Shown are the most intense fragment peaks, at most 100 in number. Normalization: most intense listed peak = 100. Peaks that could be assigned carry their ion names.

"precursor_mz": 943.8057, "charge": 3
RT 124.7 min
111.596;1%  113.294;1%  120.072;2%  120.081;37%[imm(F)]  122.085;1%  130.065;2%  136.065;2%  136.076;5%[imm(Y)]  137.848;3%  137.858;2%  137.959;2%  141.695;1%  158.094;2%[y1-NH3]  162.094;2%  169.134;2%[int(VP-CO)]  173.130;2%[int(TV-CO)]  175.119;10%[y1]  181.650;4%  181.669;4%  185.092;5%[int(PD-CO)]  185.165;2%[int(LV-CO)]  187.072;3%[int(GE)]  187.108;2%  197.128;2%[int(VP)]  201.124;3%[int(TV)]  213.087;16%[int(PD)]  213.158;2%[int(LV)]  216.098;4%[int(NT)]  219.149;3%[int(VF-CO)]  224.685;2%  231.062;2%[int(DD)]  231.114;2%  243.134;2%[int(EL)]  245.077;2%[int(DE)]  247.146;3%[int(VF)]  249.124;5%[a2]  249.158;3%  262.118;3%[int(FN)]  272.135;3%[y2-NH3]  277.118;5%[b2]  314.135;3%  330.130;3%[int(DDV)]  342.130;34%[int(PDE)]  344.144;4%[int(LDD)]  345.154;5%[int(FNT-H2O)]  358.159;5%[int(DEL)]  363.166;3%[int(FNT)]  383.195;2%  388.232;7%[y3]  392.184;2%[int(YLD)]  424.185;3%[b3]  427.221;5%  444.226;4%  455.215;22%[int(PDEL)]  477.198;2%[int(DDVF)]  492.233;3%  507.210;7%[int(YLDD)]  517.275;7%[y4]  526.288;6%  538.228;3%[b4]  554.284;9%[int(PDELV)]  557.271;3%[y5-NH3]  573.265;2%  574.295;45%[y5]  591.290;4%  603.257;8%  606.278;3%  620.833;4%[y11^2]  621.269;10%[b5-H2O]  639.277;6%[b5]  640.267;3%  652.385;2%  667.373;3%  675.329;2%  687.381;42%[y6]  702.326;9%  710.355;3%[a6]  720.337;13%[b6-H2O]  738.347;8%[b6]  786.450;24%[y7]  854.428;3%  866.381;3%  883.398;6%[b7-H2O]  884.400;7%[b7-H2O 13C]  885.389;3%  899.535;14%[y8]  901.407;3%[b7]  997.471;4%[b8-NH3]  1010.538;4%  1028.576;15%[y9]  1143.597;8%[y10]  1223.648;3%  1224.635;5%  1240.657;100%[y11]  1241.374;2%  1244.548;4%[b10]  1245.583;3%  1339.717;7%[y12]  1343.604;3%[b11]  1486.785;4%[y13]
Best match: EFFNTVYLDDVFVPDELVLGEVNR (very strong, 99%)
PTMs: none
Molecular formula: C131H193N29O41
Theoretical neutral mass: 2828.3909 Da
Precursor mass error: +1.6 ppm
Backbone bonds with an ion: 19 of 23
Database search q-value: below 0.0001
Source protein: Probable acyl-CoA dehydrogenase FadE6 (fadE6, P95228)
Organism: Mycobacterium tuberculosis
Neutral mass: 2828.395 Da
Stretches of unproven order: E1-F2, L8-D10, V22-N23

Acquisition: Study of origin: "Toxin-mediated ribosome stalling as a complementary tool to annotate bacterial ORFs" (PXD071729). Sample organism: Mycobacterium tuberculosis H37Rv. The peptides result from digestion with trypsin. The instrument used was Orbitrap Eclipse.